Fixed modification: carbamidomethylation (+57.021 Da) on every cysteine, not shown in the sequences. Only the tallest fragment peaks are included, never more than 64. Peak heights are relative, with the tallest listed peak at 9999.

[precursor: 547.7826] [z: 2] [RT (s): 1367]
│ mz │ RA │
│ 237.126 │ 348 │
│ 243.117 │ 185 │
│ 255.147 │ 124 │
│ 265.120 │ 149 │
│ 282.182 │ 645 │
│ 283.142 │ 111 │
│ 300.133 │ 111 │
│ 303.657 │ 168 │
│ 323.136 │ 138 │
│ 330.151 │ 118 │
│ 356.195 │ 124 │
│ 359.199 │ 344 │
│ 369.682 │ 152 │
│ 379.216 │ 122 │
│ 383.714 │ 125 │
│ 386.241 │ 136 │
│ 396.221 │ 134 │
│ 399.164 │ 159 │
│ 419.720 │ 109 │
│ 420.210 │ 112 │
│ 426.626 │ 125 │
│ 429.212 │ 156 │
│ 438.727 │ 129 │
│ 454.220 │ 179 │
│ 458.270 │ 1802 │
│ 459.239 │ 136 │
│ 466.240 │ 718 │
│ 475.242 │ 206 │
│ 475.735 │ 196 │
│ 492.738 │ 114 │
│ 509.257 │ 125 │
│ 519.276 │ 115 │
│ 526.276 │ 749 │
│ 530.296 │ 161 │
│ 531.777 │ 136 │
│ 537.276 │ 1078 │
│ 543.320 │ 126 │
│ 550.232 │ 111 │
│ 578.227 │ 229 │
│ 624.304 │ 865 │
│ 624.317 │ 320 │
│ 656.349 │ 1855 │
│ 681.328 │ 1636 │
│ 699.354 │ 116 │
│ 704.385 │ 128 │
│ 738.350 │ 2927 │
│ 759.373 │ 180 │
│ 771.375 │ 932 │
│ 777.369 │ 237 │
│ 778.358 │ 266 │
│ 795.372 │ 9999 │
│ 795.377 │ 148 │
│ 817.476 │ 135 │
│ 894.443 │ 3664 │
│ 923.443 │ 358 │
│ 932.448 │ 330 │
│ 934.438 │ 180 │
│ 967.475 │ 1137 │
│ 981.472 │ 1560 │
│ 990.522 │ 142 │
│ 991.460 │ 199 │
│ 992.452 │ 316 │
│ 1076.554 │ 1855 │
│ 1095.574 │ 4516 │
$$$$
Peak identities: 466.24 (y4); 537.28 (y5 +A); 624.30 (y6 +S); 681.33 (y7 +G); 738.35 (y8 +G); 369.68 (y8(2+)); 795.38 (y9 +G); 894.44 (y10 +V); 981.47 (y11 +S); 519.28 (y5-H2O); 303.66 (y6-H2O(2+)); 777.37 (y9-H2O); 778.36 (y9-NH3); 438.73 (y10-H2O(2+)); 282.18 (b3-H2O); 396.22 (b5-H2O)
Peptide candidates:
#1 LSVGGGSASFGR (prob. 99%)
Modified residues: none | Precursor error: -0.9 ppm | Matched intensity: 33% | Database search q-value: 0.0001 | Protein: Lipoprotein (CCNA_01344, A0A0H3C7V0) | Position in protein: 111-122

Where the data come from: Sample organism: Caulobacter vibrioides NA1000. The sample: strain: NA1000; medium: PYE. The protease here was trypsin. For these measurements the instrument was timsTOF Pro.